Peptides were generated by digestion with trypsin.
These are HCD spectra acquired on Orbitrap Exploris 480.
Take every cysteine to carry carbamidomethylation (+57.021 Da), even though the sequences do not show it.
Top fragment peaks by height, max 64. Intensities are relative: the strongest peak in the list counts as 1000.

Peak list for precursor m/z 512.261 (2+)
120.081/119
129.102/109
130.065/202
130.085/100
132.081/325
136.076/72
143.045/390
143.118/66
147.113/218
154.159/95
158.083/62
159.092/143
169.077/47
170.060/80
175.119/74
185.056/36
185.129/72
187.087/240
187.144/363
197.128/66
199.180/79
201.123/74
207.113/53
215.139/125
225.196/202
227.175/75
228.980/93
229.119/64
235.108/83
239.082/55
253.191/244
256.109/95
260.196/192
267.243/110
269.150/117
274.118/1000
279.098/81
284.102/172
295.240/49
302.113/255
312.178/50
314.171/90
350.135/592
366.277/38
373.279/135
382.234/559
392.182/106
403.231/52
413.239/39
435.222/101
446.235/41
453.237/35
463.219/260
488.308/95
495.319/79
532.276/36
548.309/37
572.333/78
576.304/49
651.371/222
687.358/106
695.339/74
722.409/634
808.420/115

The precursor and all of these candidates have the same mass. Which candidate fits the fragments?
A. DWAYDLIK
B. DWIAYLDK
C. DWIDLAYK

(A)
b and y ions with a match: 7 for A, 3 for B and 3 for C.

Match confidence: very strong, 99%
Annotation: y1-H2O (129.102) | y1-NH3 (130.085) | imm(Y) (136.076) | y1 (147.113) | imm(W) (159.092) | y2 (260.196) | a2 (274.118) | b2-H2O (284.102) | b2 (302.113) | int. AYD (350.135) | y3 (373.279) | int. YDL (392.182) | y7-NH3++ (446.235) | int. AYDL (463.219) | y4 (488.308) | y5 (651.371) | y6 (722.409)